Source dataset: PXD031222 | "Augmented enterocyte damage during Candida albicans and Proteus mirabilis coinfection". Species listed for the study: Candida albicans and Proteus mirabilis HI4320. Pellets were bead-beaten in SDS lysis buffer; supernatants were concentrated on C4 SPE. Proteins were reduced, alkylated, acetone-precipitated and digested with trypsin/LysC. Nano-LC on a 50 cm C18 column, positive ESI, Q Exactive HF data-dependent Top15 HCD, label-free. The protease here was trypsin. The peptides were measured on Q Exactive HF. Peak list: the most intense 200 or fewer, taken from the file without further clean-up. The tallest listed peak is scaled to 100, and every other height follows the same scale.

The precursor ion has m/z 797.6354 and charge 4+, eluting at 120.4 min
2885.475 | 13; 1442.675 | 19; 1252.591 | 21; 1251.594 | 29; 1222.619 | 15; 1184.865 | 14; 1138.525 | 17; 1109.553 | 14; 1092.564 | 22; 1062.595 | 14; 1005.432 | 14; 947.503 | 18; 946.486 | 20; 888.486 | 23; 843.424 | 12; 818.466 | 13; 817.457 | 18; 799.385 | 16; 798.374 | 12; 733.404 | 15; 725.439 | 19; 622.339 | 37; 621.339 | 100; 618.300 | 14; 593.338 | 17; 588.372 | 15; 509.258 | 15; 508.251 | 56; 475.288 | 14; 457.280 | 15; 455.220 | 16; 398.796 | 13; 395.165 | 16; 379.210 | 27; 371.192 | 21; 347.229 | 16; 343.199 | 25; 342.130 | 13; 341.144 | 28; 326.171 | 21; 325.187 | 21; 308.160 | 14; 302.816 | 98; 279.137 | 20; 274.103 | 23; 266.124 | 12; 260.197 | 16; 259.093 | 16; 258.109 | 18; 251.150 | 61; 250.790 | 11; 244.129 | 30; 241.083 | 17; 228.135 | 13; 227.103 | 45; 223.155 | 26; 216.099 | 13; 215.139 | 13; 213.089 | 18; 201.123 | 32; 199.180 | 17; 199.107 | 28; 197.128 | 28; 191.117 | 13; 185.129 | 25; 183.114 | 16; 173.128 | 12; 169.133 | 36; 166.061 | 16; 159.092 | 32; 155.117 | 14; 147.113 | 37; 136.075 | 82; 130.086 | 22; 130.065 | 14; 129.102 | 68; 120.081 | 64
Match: IHQELPVEETPENTEGYEGFYHLQSIK [0.99]
PTMs: none; Chemical formula: C143H211N35O48; Monoisotopic mass: 3186.5146 Da; Precursor mass error: -0.7 ppm; Explained intensity: 46%; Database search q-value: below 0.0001; Protein match: Peptidase T (pepT, B4EVF6); Residues: 241-267; Protein's organism: Proteus mirabilis; Neutral mass: 3186.512 Da
Peaks accounted for:
m/z 120.081: Imm-F
m/z 129.102: y1-H2O
m/z 130.086: y1-NH3
m/z 136.075: Imm-Y
m/z 147.113: y1
m/z 223.155: a2
m/z 251.150: b2
m/z 260.197: y2
m/z 308.160: internal PVE-H2O
m/z 326.171: internal PVE
m/z 341.144: internal PEN
m/z 347.229: y3
m/z 371.192: internal QEL
m/z 379.210: b3
m/z 395.165: internal HQE
m/z 457.280: y4-H2O
m/z 475.288: y4
m/z 508.251: b4
m/z 509.258: b4 13C
m/z 588.372: y5
m/z 593.338: a5
m/z 621.339: b5
m/z 622.339: b5 13C
m/z 725.439: y6
m/z 817.457: b7
m/z 818.466: b7 13C
m/z 888.486: y7